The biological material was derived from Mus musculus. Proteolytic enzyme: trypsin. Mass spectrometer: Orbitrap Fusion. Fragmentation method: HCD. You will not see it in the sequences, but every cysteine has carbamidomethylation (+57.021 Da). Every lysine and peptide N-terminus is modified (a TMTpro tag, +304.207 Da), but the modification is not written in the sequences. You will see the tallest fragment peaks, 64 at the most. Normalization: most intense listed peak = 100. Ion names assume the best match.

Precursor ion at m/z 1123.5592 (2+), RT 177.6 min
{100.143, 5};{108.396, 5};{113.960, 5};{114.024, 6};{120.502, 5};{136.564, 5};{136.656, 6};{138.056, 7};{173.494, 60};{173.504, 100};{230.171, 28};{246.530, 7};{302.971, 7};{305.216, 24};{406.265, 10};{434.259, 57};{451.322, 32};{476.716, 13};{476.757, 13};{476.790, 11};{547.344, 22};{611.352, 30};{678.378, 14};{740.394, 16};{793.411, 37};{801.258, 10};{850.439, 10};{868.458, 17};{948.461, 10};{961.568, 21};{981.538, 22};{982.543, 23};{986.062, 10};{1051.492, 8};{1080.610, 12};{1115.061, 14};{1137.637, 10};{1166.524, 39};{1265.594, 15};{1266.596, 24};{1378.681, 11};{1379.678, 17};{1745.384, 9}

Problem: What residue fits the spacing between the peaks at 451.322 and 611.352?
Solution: Gap of 160.030 observed, consistent with residue mass 160.031 for cysteine (C) with carbamidomethylation.

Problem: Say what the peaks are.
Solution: 451.322 y1, 611.352 y2, 740.394 y3, 868.458 y4, 981.538 y5, 1080.610 y6, 434.259 b1, 547.344 b2, 678.378 b3, 793.411 b4, 1051.492 b6, 1166.524 b7, 1265.594 b8, 1378.681 b9, 850.439 y4-H2O, 406.265 a1, 1115.061 prec-NH3 2+, 305.216 cleaved tag, 982.543 y5 isotope, 1379.678 b9 isotope

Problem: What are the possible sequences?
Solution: ELMDEEDVLQECK (prob. 0.99)

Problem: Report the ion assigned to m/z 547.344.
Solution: The peak at m/z 547.344 is b2: the first 2 residues (EL), charge 1+.

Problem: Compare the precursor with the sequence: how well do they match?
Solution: The calculated value is m/z 1123.5624, and the resulting error is -2.9 ppm.

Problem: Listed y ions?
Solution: y1, y2, y3, y4, y5 and y6.

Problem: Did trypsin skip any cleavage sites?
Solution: Zero missed sites.